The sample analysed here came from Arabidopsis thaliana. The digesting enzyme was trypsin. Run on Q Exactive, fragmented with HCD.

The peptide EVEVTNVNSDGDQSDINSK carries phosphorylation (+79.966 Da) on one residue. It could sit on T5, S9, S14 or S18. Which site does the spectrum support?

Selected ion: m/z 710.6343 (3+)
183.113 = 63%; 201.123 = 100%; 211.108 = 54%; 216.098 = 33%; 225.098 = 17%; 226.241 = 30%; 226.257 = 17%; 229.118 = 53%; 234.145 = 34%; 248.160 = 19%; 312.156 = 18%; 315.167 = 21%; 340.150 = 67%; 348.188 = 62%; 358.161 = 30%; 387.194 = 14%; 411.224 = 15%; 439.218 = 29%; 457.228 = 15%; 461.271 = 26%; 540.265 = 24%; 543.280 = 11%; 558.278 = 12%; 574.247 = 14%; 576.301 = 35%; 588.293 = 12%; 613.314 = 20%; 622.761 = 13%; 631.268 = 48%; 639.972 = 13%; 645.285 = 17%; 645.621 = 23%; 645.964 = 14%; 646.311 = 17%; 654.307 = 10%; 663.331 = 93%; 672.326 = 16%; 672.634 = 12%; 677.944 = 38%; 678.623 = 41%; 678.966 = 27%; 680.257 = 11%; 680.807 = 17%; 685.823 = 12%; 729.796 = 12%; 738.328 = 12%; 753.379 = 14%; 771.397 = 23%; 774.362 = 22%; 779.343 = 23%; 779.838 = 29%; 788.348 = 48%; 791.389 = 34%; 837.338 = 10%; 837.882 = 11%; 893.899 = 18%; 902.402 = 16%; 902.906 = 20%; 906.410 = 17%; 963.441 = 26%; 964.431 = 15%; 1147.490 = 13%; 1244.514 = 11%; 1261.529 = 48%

Take b6 at 672.326, y13(2+) at 729.796 and b7 at 771.397: this evidence fits S9 and not T5. Ion(s) y6 at 663.331, y7 at 791.389 and y9 at 963.441: match for S9, no match for S14. Compatible with y3 at 348.188, y5 at 576.301 and y6 at 663.331: S9. Not compatible: S18. S9 carries the modification: EVEVTNVNS(+79.97)DGDQSDINSK.

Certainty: 99%
Explained peaks: 234.145 = y2, 348.188 = y3, 461.271 = y4, 576.301 = y5, 663.331 = y6, 791.389 = y7, 906.410 = y8, 963.441 = y9, 680.257 = y12(2+), 729.796 = y13(2+), 837.338 = y15(2+), 229.118 = b2, 358.161 = b3, 457.228 = b4, 558.278 = b5, 672.326 = b6, 771.397 = b7, 646.311 = y6-NH3, 774.362 = y7-NH3, 387.194 = y7-H2O(2+), 1147.490 = y11-H3PO4, 574.247 = y11-H3PO4(2+), 1261.529 = y12-H3PO4, 631.268 = y12-H3PO4(2+), 680.807 = y13-H3PO4(2+), 788.348 = y15-H3PO4(2+), 837.882 = y16-H3PO4(2+), 902.402 = y17-H3PO4(2+), 211.108 = b2-H2O, 340.150 = b3-H2O, 439.218 = b4-H2O, 540.265 = b5-H2O, 654.307 = b6-H2O, 753.379 = b7-H2O, 201.123 = a2, 216.098 = int. TN, 315.167 = int. VTN, 902.906 = y17-H3PO4(2+) isotope